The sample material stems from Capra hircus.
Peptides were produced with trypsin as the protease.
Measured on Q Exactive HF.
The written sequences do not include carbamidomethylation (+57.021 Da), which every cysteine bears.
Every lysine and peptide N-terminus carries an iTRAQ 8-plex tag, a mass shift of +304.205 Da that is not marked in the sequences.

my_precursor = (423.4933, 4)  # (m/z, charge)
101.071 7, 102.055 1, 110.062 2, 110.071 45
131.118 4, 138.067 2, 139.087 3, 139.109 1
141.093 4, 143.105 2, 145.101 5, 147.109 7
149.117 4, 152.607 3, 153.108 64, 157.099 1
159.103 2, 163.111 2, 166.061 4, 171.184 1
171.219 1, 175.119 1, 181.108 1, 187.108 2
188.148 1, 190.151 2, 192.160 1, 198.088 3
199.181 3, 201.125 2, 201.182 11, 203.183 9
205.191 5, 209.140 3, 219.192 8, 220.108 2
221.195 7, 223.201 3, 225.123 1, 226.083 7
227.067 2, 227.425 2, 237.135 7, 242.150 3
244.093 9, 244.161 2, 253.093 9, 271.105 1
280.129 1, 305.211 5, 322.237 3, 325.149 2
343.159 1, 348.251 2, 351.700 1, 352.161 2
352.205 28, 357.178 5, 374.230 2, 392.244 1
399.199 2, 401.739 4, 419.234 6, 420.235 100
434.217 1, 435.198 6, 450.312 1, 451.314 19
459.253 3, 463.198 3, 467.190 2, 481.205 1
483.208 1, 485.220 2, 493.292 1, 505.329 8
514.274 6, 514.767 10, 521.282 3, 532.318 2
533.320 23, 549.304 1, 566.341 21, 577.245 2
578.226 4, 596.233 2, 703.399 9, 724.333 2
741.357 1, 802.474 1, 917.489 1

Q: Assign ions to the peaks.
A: 451.314 (y1); 566.341 (y2); 703.399 (y3); 352.205 (y3(2+)); 802.474 (y4); 401.739 (y4(2+)); 917.489 (y5); 459.253 (y5(2+)); 420.235 (b1); 533.320 (b2); 549.304 (y2-NH3); 514.274 (y6-H2O(2+)); 514.767 (y6-NH3(2+)); 392.244 (a1); 505.329 (a2); 419.234 (prec-NH3(4+)); 209.140 (internal VH-CO); 237.135 (internal VH); 242.150 (internal LQ); 244.093 (internal QD); 253.093 (internal HD); 343.159 (internal QDV); 352.161 (internal DVH); 101.071 (imm. Q); 110.071 (imm. H); 305.211 (whole tag)

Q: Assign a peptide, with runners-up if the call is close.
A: DLLQDVHDK (secure, 99%)

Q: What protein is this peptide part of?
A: Nucleoporin 205 (NUP205, A0A452DRT4), residues 1304 to 1312 (other genes whose proteins hold it: 1).

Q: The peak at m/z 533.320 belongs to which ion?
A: m/z 533.320 is assigned as b2, that is, the first 2 residues (DL), charge 1+.